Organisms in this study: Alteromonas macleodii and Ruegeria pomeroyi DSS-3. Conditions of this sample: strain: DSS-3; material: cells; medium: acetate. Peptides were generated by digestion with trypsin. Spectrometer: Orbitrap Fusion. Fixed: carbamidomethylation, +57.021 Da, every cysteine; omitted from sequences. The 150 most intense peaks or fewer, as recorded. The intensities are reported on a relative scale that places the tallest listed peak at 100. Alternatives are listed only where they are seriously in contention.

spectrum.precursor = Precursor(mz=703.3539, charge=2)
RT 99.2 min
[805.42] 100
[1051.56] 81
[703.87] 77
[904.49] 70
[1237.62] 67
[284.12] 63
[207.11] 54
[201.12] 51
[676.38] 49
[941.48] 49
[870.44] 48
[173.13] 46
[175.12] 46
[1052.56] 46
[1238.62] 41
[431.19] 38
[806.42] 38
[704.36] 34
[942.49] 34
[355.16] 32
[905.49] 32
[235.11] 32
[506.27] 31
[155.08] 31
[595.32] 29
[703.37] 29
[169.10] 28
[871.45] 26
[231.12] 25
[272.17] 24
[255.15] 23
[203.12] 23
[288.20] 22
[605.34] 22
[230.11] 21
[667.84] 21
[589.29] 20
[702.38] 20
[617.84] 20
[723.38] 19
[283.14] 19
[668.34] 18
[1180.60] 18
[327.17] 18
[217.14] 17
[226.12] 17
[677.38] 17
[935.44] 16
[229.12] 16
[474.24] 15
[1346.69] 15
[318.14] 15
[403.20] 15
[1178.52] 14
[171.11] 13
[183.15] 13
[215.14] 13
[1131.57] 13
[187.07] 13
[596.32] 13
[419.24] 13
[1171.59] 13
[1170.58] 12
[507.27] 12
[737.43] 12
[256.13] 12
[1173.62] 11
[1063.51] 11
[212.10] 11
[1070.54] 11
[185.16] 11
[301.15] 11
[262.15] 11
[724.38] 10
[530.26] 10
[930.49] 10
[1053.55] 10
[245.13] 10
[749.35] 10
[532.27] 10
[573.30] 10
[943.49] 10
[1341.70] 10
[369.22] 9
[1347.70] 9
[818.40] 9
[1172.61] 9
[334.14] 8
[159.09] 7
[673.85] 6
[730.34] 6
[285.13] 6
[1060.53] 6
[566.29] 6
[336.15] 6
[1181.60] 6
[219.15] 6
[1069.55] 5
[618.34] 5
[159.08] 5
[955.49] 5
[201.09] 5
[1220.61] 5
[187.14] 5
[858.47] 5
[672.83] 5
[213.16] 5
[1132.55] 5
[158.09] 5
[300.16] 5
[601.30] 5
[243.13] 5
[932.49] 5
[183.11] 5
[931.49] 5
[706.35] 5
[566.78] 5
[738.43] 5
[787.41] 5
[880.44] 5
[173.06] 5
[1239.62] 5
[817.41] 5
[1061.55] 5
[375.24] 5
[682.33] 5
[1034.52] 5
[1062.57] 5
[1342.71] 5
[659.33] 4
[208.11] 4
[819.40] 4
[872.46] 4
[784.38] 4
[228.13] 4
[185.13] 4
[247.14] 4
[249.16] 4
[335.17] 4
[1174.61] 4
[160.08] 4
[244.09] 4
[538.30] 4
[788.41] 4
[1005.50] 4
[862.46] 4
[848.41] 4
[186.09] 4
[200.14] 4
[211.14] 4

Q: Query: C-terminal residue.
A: Arginine, R.

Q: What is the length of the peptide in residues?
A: Residues: 13.

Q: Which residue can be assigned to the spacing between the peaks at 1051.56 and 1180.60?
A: Delta = 129.04; match: glutamate (E) (residue mass 129.04).

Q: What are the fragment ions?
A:
- y(1), 175.12
- y(2), 272.17
- y(3), 419.24
- y(4), 506.27
- y(5), 605.34
- y(6), 676.38
- y(7), 805.42
- y(8), 904.49
- y(9), 1051.56
- y(10), 1180.60
- y(11), 1237.62
- y(12)(2+), 667.84
- b(2), 169.10
- b(3), 226.12
- b(4), 355.16
- b(6), 601.30
- b(7), 730.34
- y(1)-NH3, 158.09
- y(2)-NH3, 255.15
- y(7)-H2O, 787.41
- a(4), 327.17
- a(6), 573.30
- int PGE, 284.12
- int VEA, 300.16
- int GEF, 334.14
- int PGEF, 431.19
- int PGEFV, 530.26
- int PGE iso1, 285.13
- y(4) iso1, 507.27
- y(12)(2+) iso1, 668.34
- y(6) iso1, 677.38
- y(7)-H2O iso1, 788.41
- y(7) iso1, 806.42
- y(8) iso1, 905.49
- y(9) iso1, 1052.56
- y(10) iso1, 1181.60
- y(11) iso1, 1238.62
- y(11) iso2, 1239.62

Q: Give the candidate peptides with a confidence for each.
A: APGEFVEAVSFPR
Estimated confidence: good
Looks chimeric with: SFTQAFQGYISR, charge 2, m/z 702.85; its peaks: b(2) 235.11, y(2) 262.15, b(3) 336.15, y(3) 375.24, y(4) 538.30, y(5) 595.32, y(6) 723.38, y(7) 870.44, y(8) 941.48, y(9) 1069.55, y(10) 1170.58